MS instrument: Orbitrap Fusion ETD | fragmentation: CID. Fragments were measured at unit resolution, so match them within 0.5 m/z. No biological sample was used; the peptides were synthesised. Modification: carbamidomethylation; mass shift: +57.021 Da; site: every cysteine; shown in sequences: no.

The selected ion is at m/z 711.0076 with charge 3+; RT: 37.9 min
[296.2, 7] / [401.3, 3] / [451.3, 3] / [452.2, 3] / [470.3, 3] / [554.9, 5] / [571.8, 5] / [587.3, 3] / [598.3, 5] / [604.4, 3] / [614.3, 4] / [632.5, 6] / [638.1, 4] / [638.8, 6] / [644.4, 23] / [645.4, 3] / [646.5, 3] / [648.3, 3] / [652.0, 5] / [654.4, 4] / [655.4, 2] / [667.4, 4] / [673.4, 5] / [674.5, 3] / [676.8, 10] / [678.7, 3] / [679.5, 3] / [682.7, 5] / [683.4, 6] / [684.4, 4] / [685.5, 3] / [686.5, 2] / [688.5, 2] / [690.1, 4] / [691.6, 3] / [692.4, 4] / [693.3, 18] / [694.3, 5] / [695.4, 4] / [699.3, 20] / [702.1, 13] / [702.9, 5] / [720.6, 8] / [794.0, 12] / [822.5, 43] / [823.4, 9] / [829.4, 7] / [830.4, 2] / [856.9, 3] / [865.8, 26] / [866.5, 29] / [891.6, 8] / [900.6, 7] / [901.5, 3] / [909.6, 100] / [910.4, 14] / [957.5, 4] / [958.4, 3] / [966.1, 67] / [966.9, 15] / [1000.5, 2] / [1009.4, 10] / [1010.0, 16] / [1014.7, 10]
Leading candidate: LSISSGFSGSHLESQYFER
P(correct): 0.99
Mass error: -0.4 ppm
Intensity explained: 53%
Bond coverage: 12 of 18
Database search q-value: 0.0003
Observed mass: 2130.001 Da
Order not fixed by the main ion series: S10-E13, S14-Q15, F17-R19
Assignments:
296.2 → b3-H2O
401.3 → b4
451.3 → y3
470.3 → b5-H2O
614.3 → y4
644.4 → y17(3+)
648.3 → y10(2+)
652.0 → b13(2+)
676.8 → y11(2+)
692.4 → b7
794.0 → y13(2+)
822.5 → y14(2+)
829.4 → y6
830.4 → y6 M+1
865.8 → y15(2+)
909.6 → y16(2+)
966.1 → y17(2+)
1009.4 → y18(2+)